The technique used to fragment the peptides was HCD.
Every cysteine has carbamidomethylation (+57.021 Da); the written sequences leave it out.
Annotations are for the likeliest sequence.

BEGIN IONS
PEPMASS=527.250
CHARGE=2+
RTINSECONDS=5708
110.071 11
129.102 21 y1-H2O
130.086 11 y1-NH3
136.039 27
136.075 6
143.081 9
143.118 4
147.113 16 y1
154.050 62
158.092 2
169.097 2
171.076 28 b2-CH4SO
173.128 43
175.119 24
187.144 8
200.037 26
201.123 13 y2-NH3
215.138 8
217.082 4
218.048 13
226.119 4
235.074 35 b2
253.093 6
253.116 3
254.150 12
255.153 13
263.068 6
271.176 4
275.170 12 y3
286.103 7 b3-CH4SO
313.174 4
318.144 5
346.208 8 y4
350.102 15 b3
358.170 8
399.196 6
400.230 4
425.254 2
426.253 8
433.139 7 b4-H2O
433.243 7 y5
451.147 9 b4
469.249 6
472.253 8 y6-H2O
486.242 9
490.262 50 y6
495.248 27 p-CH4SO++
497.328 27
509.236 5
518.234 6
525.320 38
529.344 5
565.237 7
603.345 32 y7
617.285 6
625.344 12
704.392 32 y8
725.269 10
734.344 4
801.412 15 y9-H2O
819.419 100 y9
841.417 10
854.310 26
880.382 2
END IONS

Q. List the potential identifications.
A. SM(ox)DTLGSAGAK (firm)